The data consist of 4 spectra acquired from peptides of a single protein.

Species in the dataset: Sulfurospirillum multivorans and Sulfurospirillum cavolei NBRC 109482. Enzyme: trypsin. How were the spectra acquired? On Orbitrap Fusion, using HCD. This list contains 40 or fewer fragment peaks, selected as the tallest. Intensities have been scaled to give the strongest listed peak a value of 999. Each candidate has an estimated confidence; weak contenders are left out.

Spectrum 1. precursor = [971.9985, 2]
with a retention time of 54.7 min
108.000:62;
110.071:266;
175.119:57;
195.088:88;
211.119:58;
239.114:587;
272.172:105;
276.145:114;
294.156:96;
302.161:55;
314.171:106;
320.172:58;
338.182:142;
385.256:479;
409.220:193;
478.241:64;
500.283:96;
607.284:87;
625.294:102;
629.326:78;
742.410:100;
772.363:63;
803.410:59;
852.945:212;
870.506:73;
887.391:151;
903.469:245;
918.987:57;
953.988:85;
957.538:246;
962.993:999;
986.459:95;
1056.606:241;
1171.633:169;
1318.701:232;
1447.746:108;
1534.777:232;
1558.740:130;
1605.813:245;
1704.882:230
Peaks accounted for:
962.99,precursor-H2O++
239.11,b2+
385.26,y3+
110.07,imm H
957.54,y8+
1605.81,y14+
903.47,y16++
1056.61,y9+
1534.78,y13+
1318.70,y11+
1704.88,y15+
852.95,y15++
409.22,b4+
1171.63,y10+
887.39,b8+
338.18,b3+
1558.74,b14+
1447.75,y12+
272.17,y2+
625.29,b6+
742.41,y6+
500.28,y4+
986.46,b9+
607.28,b6-H2O+
629.33,y5+
870.51,y7+
478.24,b5-H2O+
772.36,b7+
803.41,y14++
211.12,a2+
320.17,b3-H2O+
175.12,y1+
Rank 1: HTVASEFDVSKLEDLPR, 99%

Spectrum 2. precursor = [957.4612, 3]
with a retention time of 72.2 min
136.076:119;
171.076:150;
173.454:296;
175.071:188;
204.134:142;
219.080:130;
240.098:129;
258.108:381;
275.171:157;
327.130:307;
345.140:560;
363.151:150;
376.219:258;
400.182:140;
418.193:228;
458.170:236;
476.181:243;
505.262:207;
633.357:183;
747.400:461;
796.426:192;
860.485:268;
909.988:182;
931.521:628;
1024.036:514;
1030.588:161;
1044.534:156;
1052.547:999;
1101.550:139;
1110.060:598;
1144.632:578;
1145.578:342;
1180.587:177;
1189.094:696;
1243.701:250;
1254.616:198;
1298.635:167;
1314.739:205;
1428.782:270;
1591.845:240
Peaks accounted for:
1052.55,y20++
1189.09,y23++
931.52,y9+
1110.06,y21++
1144.63,y11+
345.14,b4-H2O+
1024.04,y19++
747.40,y7+
258.11,b3-H2O+
1145.58,y22++
1428.78,y14+
860.49,y8+
376.22,y4+
1243.70,y12+
476.18,b5-H2O+
1591.85,y15+
505.26,y5+
1314.74,y13+
1254.62,y24++
796.43,y15++
175.07,b2+
633.36,y6+
909.99,y17++
1180.59,y23-NH3++
1030.59,y10+
275.17,y3+
363.15,b4+
204.13,y2+
1101.55,y21-NH3++
219.08,int. SM
136.08,imm Y
Rank 1: SSTSMSADGPMNLYNAVNVAINKETAGK, 99%

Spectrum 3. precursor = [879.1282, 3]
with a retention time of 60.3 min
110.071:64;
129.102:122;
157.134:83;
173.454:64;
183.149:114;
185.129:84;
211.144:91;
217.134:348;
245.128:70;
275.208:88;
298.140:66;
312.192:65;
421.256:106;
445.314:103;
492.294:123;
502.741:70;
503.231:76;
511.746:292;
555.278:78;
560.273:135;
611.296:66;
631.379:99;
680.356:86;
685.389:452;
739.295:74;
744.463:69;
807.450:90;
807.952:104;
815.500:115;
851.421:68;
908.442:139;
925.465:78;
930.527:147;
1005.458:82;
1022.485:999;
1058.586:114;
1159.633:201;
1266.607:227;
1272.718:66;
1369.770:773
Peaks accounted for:
1022.49,b11+
1369.77,y13+
685.39,y13++
217.13,int. PF-CO
511.75,b11++
1266.61,b13+
1159.63,y11+
930.53,y9+
908.44,b10+
560.27,b12++
492.29,b5+
129.10,y1-H2O+
815.50,y8+
183.15,int. PL-CO
1058.59,y10+
421.26,b4+
807.95,y15++ 13C
445.31,y4+
631.38,y6+
211.14,int. PL
807.45,y15++
275.21,y2+
680.36,b7+
185.13,b2+
157.13,a2+
1005.46,b11-NH3+
555.28,int. PLTQD
503.23,b11-NH3++
502.74,b11-H2O++
245.13,int. PF
744.46,y7+
851.42,b9+
1272.72,y12+
312.19,int. PLT
110.07,imm H
Rank 1: AIVHAGMGNGNPFPLTQDALADAVKK, 99%

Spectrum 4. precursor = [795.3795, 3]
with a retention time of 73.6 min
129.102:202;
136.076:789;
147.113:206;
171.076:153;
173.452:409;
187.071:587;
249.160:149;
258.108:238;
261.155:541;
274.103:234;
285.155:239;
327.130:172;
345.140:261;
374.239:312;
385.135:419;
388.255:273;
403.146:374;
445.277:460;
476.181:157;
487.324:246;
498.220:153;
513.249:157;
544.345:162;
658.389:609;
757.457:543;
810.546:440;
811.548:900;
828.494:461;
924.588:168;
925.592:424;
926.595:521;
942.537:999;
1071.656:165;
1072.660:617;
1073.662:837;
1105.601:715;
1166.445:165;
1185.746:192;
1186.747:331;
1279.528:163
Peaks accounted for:
942.54,y9+
136.08,imm Y
1105.60,y10+
658.39,y6+
187.07,int. AD
757.46,y7+
261.16,y2+
828.49,y8+
445.28,y4+
374.24,y3+
345.14,b4-H2O+
285.16,int. NAV
258.11,b3-H2O+
147.11,y1+
129.10,y1-H2O+
1166.45,b12+
1279.53,b13+
544.35,y5+
476.18,b5-H2O+
Rank 1: SSTSMSADGPMNLYNAVNVAINK, 99%
Looks chimeric with: ESGEIFNPLLVQLK (2+), giving b3+ 274.10, y3+ 388.26, b4+ 403.15, y4+ 487.32, y7+ 810.55, y8+ 924.59, y9+ 1071.66

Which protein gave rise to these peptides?
L-asparagine amidohydrolase (ansA, A0AA86AQI4, Sulfurospirillum multivorans).

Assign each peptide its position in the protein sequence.
SSTSMSADGPMNLYNAVNVAINK (139-161), SSTSMSADGPMNLYNAVNVAINKETAGK (139-166), HTVASEFDVSKLEDLPR (219-235), AIVHAGMGNGNPFPLTQDALADAVKK (260-285).

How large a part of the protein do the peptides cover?
The protein has 348 residues and they cover 71 of them (20%).